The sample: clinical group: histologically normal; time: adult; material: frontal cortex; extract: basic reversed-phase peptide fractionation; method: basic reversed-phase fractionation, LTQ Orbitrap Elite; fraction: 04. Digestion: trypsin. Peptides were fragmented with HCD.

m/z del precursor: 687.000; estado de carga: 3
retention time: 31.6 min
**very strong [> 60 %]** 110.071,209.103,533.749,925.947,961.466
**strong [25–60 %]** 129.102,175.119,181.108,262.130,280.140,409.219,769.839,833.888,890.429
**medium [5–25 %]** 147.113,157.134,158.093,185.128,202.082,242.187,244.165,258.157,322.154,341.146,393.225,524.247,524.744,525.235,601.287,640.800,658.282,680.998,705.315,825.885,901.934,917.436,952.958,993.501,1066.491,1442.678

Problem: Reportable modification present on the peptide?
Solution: Modifications to report: none.

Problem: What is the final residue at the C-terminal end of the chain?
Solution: Arginine [R].

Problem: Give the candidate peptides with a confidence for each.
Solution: HAALKEEVDQREEDYAR
Posterior probability: 0.99

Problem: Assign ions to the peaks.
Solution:
110.071,imm(H)
157.134,internal AL-CO
158.093,y1-NH3+
175.119,y1+
181.108,a2+
185.128,internal AL
209.103,b2+
242.187,internal LK
262.130,b3-H2O+
280.140,b3+
393.225,b4+
409.219,y3+
524.247,y4+
524.744,y8-H2O++
525.235,y8-NH3++
533.749,y8++
640.800,y10++
680.998,p-H2O+++
705.315,y11++
769.839,y12++
825.885,b14++
833.888,y13++
890.429,y14++
917.436,y15-NH3++
925.947,y15++
952.958,y16-NH3++
961.466,y16++
993.501,b9+
1066.491,y8+